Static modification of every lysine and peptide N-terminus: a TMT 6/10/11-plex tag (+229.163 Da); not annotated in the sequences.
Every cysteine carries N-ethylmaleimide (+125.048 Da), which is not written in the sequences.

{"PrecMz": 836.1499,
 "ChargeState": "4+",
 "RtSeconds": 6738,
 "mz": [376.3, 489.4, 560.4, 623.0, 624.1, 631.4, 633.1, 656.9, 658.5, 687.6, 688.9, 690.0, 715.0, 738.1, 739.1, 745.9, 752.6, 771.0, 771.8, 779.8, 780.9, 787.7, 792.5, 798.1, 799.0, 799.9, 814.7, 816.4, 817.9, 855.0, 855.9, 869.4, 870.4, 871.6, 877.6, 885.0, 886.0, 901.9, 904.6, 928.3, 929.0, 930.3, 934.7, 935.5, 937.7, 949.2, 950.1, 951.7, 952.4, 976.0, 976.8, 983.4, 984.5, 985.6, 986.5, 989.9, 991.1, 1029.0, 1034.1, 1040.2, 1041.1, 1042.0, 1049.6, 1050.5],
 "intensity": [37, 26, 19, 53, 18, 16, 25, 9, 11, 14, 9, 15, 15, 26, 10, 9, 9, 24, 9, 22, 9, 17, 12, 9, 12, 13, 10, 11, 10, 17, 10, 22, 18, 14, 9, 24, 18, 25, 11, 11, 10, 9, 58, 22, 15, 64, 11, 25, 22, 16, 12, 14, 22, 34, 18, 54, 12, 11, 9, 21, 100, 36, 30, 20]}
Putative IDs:
* MTEQPMMCAYCVTEPSAGSDVAAIK, probability 0.99
PTMs: only the fixed ones
Chemical formula: C137[13C]8H231N31[15N]2O46S5
Precursor error: +4.2 ppm
Bonds covered: 10 of 24
Explained peaks: 934.7 = b12++, 989.9 = y8, 623.0 = y11++, 376.3 = y1, 1049.6 = b14++, 738.1 = y13++, 489.4 = y2, 560.4 = y3, 787.7 = y14++, 631.4 = y4, 687.6 = y12++, 816.4 = b5

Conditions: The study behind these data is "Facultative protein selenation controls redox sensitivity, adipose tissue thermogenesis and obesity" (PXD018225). The biological source of the sample is Mus musculus. Digestion: trypsin. Data were collected with CID fragmentation on LTQ Orbitrap Velos. Fragment m/z values are accurate only to about 0.5.